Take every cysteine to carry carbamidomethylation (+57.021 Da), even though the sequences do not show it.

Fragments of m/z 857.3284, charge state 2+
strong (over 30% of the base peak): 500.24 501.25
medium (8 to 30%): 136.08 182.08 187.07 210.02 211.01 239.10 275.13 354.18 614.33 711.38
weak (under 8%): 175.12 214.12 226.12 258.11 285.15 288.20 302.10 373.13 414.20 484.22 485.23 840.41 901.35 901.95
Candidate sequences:
- AAAAEADADDMADADAGY: very likely
Mods: none | Formula: C68H100N18O32S | Calculated mass: 1712.6472 Da | Matched intensity: 20% | Bonds covered: 7 of 17 | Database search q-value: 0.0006 | From protein: Protein RecA (recA, Q88ME4) | Location: 338-355 | Species: Pseudomonas putida | Neutral mass: 1712.642 Da
Explained peaks:
- 136.08: imm Y
- 182.08: y1
- 214.12: b3
- 239.10: y2
- 285.15: b4
- 414.20: b5
- 485.23: b6
- 901.35: b10

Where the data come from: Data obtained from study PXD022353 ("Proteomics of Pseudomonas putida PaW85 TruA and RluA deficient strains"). Biological source: Pseudomonas putida KT2440. Sample conditions: strain: PaW85 (KT2440 isogenic); material: whole cells; genotype: rluA deletion; medium: M9 glucose + casamino acids; time: mid-log phase. Peptides were produced with trypsin as the protease. Measurements were performed with LTQ Orbitrap XL as the instrument.